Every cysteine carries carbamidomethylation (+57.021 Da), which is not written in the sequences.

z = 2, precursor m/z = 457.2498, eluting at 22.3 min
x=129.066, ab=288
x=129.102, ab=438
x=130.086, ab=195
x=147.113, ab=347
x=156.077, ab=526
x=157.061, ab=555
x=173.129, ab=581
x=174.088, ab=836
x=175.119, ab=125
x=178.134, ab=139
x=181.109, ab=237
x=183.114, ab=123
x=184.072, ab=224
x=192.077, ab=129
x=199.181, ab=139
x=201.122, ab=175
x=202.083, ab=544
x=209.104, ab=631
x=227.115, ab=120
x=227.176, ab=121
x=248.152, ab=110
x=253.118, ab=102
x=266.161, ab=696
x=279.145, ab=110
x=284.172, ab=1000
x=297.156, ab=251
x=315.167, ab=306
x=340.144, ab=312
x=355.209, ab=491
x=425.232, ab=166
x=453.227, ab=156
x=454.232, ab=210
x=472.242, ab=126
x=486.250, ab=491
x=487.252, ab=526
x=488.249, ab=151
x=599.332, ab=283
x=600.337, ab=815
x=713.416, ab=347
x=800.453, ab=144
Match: NSLLMAHK
Match probability: 99%
Modified residues: none | Explained intensity: 50% | Cleavages seen: 6 of 7 | Source protein: Peptidase T (pepT, B4EU85) | Position in protein: 236-243 | Organism: Proteus mirabilis | Observed mass: 912.485 Da | Residues the ladder does not order: N1-S2
Assigned peaks:
y1-H2O: 129.102
y1-NH3: 130.086
y1: 147.113
a2: 174.088
b2-H2O: 184.072
b2: 202.083
y2-H2O: 266.161
y2: 284.172
b3-H2O: 297.156
b3: 315.167
internal MAH: 340.144
y3: 355.209
internal LMAH: 453.227
y4: 486.250
y5: 599.332

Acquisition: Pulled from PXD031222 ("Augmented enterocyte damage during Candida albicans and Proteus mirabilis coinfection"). Organisms in this study: Candida albicans and Proteus mirabilis HI4320. Recorded for this sample: strain: HI4320; medium: KBM cell culture medium; treatment: none (unconditioned medium); time: 5 h. Digestion of the proteins employed trypsin. Spectra were acquired on Q Exactive HF.